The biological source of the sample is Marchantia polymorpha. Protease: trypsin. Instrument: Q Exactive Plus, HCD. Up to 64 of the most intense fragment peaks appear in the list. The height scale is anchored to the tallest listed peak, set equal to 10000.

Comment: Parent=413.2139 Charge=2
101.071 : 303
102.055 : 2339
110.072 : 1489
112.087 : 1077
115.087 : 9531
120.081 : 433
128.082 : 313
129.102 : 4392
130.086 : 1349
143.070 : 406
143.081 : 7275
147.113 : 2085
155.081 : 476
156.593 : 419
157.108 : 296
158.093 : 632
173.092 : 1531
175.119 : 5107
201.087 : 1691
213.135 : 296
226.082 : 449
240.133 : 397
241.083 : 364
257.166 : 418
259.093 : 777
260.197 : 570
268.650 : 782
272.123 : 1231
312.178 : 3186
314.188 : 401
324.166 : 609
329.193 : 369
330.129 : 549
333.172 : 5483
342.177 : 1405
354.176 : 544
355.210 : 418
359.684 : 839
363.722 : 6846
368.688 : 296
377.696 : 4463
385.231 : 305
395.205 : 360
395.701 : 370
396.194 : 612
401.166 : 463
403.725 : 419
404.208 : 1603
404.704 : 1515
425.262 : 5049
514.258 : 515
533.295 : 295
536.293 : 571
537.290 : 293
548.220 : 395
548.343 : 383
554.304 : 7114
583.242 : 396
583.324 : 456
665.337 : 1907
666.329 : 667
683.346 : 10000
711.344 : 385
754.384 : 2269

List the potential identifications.
1. AAEELHR [near certain]

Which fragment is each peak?
683.346 is y(5), 115.087 is a(2), 143.081 is b(2), 554.304 is y(4), 333.172 is y(5)-H2O++, 175.119 is y(1), 425.262 is y(3), 377.696 is y(6)++, 312.178 is y(2), 102.055 is imm(E), 754.384 is y(6), 665.337 is y(5)-H2O, 201.087 is AE internal, 404.208 is precursor-H2O++, 173.092 is AE-CO internal, 404.704 is precursor-NH3++, 110.072 is imm(H), 342.177 is y(5)++, 272.123 is b(3), 112.087 is imm(R-NH3), 268.650 is y(4)-H2O++, 259.093 is EE internal, 158.093 is y(1)-NH3, 536.293 is y(4)-H2O, 330.129 is AEE internal, 401.166 is b(4), 241.083 is EE-H2O internal, 368.688 is y(6)-H2O++, 157.108 is y(1)-H2O

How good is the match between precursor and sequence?
The expected m/z is 413.2143, making the error -1.0 ppm.

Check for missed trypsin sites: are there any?
Missed sites: 0.

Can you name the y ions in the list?
y1, y2, y3, y4, y5 and y6.